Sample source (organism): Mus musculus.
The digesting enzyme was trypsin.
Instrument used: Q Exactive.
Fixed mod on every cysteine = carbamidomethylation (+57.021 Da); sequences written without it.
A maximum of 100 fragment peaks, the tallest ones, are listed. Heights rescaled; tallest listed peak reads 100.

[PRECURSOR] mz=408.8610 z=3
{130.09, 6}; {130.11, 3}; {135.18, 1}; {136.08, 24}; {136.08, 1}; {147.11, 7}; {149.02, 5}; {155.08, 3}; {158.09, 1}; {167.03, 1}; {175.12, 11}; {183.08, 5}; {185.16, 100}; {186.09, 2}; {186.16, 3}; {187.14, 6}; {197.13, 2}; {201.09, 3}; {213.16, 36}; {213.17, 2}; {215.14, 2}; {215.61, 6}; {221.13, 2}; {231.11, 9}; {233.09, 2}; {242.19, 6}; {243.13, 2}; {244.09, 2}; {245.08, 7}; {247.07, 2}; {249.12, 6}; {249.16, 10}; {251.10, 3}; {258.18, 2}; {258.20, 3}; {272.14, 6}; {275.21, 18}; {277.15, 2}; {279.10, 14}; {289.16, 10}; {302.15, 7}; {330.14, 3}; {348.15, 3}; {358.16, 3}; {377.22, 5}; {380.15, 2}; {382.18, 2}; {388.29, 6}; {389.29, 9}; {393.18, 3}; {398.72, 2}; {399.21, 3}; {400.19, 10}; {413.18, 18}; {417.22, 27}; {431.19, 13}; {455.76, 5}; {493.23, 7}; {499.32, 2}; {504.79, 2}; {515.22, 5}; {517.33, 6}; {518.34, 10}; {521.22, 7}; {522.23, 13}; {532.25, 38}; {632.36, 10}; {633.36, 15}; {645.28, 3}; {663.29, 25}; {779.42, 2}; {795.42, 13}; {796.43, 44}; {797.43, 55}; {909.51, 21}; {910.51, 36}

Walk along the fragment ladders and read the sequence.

Precursor m/z 408.8610, charge 3+, neutral mass 1223.561 Da.

y series, read from the C-terminus, beginning at water plus a proton (19.018):
y1 175.12: +156.10 = R
y2 289.16: +114.04 = N
y3 417.22: +128.06 = Q
y4 532.25: +115.03 = D
y5 663.29: +131.04 = M
The whole peptide (MH+) lies 561.28 above the last y ion, matching unidentified residues

b series (read from the N-terminus; start 1.007, a proton):
b2 201.09: +200.08 = tentatively A + E, order unknown
b3 348.15: +147.06 = F

b 348.15 plus y 663.29 differs from the neutral mass plus two protons by 214.14 = tentatively L/I + T, order unknown

Reading, N- to C-terminus: {200.08}F{214.14}MDQNR (unresolved stretches are given as masses).

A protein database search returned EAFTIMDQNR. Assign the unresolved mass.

The gap of 200.08 is EA, calculated 200.080.
The gap of 214.14 is TI, calculated 214.132.
Total: 1223.560 Da calculated, 1223.561 Da from the precursor.

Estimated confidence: 99%
Annotation: y1-NH3 = 158.09, y1 = 175.12, b2-H2O = 183.08, b2 = 201.09, y2-NH3 = 272.14, y2 = 289.16, b3-H2O = 330.14, b3 = 348.15, y3-NH3 = 400.19, y3 = 417.22, b4-H2O = 431.19, y4-NH3 = 515.22, y4 = 532.25, y5-H2O = 645.28, y5 = 663.29